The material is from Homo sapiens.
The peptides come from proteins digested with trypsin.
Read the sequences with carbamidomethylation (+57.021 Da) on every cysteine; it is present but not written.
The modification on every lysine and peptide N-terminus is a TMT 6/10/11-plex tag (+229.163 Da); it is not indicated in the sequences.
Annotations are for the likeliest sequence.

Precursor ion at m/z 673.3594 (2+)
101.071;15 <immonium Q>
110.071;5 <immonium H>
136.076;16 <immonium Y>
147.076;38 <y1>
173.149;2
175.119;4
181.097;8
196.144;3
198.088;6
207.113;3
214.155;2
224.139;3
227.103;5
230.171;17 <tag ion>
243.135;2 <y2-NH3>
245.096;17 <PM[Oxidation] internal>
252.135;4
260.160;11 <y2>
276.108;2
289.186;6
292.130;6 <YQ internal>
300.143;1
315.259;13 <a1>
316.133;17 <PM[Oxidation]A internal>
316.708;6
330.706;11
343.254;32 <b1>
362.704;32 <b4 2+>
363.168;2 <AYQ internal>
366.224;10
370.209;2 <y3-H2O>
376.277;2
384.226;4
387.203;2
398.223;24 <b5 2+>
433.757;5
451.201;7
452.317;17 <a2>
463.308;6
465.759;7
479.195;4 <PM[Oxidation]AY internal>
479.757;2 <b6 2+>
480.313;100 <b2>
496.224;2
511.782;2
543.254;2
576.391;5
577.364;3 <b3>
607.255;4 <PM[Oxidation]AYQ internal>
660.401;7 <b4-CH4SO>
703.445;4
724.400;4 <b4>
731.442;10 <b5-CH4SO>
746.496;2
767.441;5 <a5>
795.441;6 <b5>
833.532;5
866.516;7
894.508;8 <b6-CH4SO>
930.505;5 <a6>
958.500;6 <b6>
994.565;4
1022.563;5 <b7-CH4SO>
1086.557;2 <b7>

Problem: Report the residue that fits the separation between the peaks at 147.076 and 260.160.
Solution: The gap equals 113.084 and corresponds to leucine or isoleucine (L/I), which has a residue mass of 113.084.

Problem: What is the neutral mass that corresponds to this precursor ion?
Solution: Using (m/z − 1.00728) × 2, the mass is 1344.704 Da.

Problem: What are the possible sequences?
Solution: IHPM[Oxidation]AYQLQ
Probability: 0.99
Runners-up: none